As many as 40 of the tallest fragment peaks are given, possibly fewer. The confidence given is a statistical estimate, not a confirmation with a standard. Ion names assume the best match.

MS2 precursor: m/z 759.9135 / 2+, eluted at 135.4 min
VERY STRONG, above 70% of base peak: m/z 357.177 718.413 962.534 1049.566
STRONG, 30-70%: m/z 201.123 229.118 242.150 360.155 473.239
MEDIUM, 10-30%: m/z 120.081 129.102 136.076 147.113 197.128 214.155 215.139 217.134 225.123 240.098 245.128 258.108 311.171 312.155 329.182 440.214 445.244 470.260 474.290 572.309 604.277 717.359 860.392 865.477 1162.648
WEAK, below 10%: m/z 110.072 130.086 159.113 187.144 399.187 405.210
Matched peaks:
120.081	immonium F
129.102	y1-H2O
130.086	y1-NH3
147.113	y1
201.123	a2
214.155	int. QL-CO
217.134	int. PF-CO
229.118	b2
240.098	int. EQ-H2O
242.150	int. QL
245.128	int. PF
258.108	int. EQ
329.182	a3
357.177	b3
360.155	int. PFD
445.244	int. LSPF
470.260	b4
473.239	int. PFDL
474.290	y4
572.309	int. PFDLV
604.277	int. PFPFD
717.359	int. PFPFDL
718.413	y6
865.477	y7
962.534	y8
1049.566	y9
1162.648	y10
Interpretation: VEQLSPFPFDLVK (prob. 99%)
Chemical formula: C73H111N15O20
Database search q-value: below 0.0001
Organism: Dicentrarchus labrax

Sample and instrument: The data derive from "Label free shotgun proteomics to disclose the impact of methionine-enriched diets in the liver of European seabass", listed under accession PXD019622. The biological source of the sample is Dicentrarchus labrax. Sample conditions: material: liver; time: 85 days of feeding. Cleavage enzyme: trypsin. Instrument for these spectra: Q Exactive.